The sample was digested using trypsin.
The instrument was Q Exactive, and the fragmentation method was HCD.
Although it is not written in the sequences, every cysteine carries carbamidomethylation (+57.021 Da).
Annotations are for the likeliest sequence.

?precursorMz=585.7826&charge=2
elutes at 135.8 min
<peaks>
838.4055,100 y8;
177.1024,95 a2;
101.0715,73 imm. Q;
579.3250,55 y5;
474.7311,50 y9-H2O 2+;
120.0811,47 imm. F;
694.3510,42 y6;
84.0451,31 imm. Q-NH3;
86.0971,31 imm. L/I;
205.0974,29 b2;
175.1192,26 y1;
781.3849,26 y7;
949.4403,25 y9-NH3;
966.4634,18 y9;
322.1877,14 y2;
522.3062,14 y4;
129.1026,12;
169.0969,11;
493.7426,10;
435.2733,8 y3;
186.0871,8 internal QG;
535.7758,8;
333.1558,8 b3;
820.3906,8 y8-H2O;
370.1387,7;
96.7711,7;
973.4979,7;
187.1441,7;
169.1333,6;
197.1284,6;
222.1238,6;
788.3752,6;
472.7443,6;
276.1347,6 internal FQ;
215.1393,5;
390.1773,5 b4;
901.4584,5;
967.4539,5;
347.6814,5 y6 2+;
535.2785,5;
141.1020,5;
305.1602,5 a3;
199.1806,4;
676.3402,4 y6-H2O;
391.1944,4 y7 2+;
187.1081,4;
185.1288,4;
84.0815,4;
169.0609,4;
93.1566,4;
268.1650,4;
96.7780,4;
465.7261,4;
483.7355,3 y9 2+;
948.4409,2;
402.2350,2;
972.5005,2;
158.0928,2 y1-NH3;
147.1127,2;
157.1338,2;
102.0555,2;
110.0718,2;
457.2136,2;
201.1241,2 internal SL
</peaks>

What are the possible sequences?
GFQGSN[+0.9840]GSLFR - almost certain

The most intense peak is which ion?
For m/z 838.4055, the assignment is y8: the last 8 residues (GSNGSLFR), charge 1+.

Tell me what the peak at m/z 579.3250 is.
At m/z 579.3250 the ion is y5, which denotes the last 5 residues (GSLFR), charge 1+.

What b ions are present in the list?
b2, b3 and b4.

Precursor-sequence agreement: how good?
Against the calculated m/z of 585.7805, the error is +3.5 ppm.